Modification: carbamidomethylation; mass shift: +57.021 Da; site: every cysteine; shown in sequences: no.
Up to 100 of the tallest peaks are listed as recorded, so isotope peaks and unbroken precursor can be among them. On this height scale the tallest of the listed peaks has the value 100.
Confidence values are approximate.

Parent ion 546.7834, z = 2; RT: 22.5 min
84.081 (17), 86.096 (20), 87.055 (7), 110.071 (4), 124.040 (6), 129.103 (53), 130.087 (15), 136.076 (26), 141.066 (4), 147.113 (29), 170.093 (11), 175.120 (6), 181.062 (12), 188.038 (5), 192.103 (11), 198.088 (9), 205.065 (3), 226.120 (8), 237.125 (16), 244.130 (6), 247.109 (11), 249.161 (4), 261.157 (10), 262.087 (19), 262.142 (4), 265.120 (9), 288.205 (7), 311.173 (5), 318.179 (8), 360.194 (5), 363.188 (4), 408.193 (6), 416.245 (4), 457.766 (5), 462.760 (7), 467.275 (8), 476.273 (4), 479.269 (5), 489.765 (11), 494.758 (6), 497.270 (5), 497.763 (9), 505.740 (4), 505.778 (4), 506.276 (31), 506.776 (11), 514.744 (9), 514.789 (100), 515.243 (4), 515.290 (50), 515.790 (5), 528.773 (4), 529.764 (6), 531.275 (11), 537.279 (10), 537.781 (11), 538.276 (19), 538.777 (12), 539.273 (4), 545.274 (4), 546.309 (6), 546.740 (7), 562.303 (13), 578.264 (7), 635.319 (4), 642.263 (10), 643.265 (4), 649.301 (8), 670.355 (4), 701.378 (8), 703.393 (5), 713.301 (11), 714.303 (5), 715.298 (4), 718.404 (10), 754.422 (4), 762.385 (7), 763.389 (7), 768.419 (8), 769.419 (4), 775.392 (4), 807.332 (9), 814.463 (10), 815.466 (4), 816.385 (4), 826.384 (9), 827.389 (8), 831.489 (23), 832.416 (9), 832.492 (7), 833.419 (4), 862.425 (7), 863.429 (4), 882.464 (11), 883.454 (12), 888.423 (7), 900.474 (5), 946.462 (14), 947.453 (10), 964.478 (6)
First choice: NM(ox)IRPFGNK 0.99
Formula: C47H77N15O13S | Calculated mass: 1091.5546 Da | Explained intensity: 55% | Backbone bonds with an ion: 7 of 8 | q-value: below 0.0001
Fragment assignments: Imm-K-NH3 84.081 | Imm-L/I 86.096 | a1 87.055 | y1-H2O 129.103 | y1-NH3 130.087 | y1 147.113 | b2-CH4SO 198.088 | y2-NH3 244.130 | y2 261.157 | b2 262.087 | b3-CH4SO 311.173 | y3 318.179 | y7 2+ 416.245 | y8-CH4SO 2+ 457.766 | b4-CH4SO 467.275 | y8 2+ 489.765 | prec-CH4SO 2+ 514.789 | prec-CH4SO 2+ M+1 515.290 | prec-CH4SO 2+ M+2 515.790 | b4 531.275 | prec-H2O 2+ 537.781 | prec-NH3 2+ 538.276 | prec-NH3 2+ M+1 538.777 | y5 562.303 | y6-NH3 701.378 | y6 718.404 | b7-CH4SO 768.419 | b7-CH4SO M+1 769.419 | b6 775.392 | y7-NH3 814.463 | y7-NH3 M+1 815.466 | y7 831.489 | b7 832.416 | y7 M+1 832.492 | b7 M+1 833.419 | b8-CH4SO 882.464 | b8 946.462

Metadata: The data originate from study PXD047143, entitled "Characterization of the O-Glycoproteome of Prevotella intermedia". The material is from Prevotella intermedia ATCC 25611 = DSM 20706. Recorded for this sample: strain: ATCC 25611. Digestion: trypsin. Run on Orbitrap Fusion Lumos.